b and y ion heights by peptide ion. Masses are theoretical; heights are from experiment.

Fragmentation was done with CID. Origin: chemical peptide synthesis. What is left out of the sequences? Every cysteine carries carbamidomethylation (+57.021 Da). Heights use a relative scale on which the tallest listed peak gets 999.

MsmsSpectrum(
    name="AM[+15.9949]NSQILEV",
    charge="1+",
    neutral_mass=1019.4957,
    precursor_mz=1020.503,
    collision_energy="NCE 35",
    masses=[333.12, 360.21, 420.15, 473.30, 548.21, 601.36, 661.30, 688.39, 774.38, 802.43, 903.42, 949.47],
    heights=[24, 5, 38, 7, 119, 50, 547, 34, 539, 38, 999, 9],
    annotation=["b3", "y3", "b4", "y4", "b5", "y5", "b6", "y6", "b7", "y7", "b8", "y8"]
)

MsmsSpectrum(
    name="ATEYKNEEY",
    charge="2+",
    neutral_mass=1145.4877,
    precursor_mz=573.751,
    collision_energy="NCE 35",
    masses=[173.09, 182.08, 302.13, 311.12, 354.17, 418.69, 423.19, 440.17, 465.20, 483.21, 487.71, 538.23, 554.21, 593.29, 682.30, 707.34, 836.38, 845.37, 965.42, 974.41, 1075.46],
    heights=[51, 299, 50, 44, 1, 21, 3, 12, 124, 331, 151, 111, 44, 25, 200, 30, 187, 379, 999, 379, 3],
    annotation=["b2", "y1", "b3", "y2", "b6++", "b7++", "y6++", "y3", "b4", "b8++", "y7++", "y8++", "y4", "b5", "y5", "b6", "b7", "y6", "b8", "y7", "y8"]
)

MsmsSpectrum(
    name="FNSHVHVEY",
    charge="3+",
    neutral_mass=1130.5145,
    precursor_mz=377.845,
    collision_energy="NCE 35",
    masses=[182.08, 243.61, 262.12, 274.13, 293.14, 311.12, 349.15, 361.67, 392.19, 410.19, 411.21, 435.71, 475.73, 486.21, 492.73, 547.25, 585.28, 646.32, 722.34, 783.38, 821.41, 870.41],
    heights=[215, 8, 29, 2, 57, 16, 11, 38, 9, 10, 80, 97, 999, 5, 180, 3, 8, 7, 19, 1, 1, 1],
    annotation=["y1", "b4++", "b2", "y4++", "b5++", "y2", "b3", "b6++", "y6++", "y3", "b7++", "y7++", "b8++", "b4", "y8++", "y4", "b5", "y5", "b6", "y6", "b7", "y7"]
)

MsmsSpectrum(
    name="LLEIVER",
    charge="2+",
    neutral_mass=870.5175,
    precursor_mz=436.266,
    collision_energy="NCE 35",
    masses=[175.12, 227.18, 304.16, 323.18, 356.22, 379.72, 403.23, 469.30, 516.31, 568.37, 645.36, 697.41, 758.44],
    heights=[22, 329, 49, 13, 143, 15, 157, 65, 221, 30, 999, 13, 46],
    annotation=["y1", "b2", "y2", "y5++", "b3", "y6++", "y3", "b4", "y4", "b5", "y5", "b6", "y6"]
)

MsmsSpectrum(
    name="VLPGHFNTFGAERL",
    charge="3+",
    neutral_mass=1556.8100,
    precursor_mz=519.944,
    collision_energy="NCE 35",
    masses=[209.13, 213.16, 273.16, 288.20, 310.21, 326.18, 346.69, 367.23, 383.21, 397.21, 417.25, 433.73, 454.24, 488.28, 504.29, 507.26, 527.77, 535.77, 545.30, 571.29, 596.30, 624.81, 635.81, 651.36, 673.34, 692.37, 713.86, 729.88, 765.40, 793.42, 866.45, 907.46, 1013.52, 1054.53, 1070.54],
    heights=[1, 122, 3, 3, 1, 1, 19, 1, 1, 6, 11, 13, 7, 16, 7, 103, 2, 7, 137, 9, 7, 10, 3, 1, 999, 16, 12, 9, 3, 3, 14, 4, 2, 1, 1],
    annotation=["y3++", "b2", "y5++", "y2", "b3", "b6++", "y6++", "b4", "b7++", "y7++", "y3", "b8++", "y8++", "y4", "b5", "b9++", "y9++", "b10++", "y5", "b11++", "y10++", "y11++", "b12++", "b6", "y12++", "y6", "b13++", "y13++", "b7", "y7", "b8", "y8", "b9", "y9", "b10"]
)